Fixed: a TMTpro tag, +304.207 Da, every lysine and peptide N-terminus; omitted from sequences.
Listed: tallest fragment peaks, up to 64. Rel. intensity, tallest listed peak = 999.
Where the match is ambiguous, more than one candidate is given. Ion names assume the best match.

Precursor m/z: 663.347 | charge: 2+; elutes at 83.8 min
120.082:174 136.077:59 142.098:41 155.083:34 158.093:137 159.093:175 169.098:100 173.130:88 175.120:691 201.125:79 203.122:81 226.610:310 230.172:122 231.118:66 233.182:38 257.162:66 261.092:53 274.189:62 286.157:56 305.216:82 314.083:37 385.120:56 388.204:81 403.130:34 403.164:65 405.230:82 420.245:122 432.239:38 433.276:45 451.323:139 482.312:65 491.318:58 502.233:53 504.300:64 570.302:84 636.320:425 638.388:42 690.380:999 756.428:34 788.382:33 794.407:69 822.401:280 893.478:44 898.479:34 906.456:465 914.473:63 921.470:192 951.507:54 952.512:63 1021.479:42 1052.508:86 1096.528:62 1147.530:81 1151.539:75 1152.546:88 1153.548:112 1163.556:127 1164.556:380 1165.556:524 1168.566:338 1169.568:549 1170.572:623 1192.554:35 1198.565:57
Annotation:
y1: 175.120
y2: 274.189
y3: 405.230
y4: 504.300
y5: 690.380
y7: 906.456
b1: 420.245
b3: 636.320
b4: 822.401
b5: 921.470
b6: 1052.508
y1-NH3: 158.093
y2-NH3: 257.162
y3-NH3: 388.204
y6-NH3: 788.382
a4: 794.407
a5: 893.478
internal VM-CO: 203.122
internal VM: 231.118
internal WV: 286.157
internal TDW: 403.164
internal TDWV: 502.233
immonium W: 159.093
intact tag: 305.216
Putative IDs:
  DTDWVMVR (90%)
Share of listed intensity explained: 47% | Protein's organism: Mus musculus | Measured neutral mass: 1324.679 Da | Order taken from the database: T2-D3

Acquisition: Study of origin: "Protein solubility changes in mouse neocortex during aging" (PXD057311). Sample from Mus musculus. Sample conditions: run type: fraction series; material: neocortex; fraction: basic pH fraction 64. Digestion of the proteins employed trypsin. Which instrument and fragmentation? Orbitrap Exploris 480 and HCD.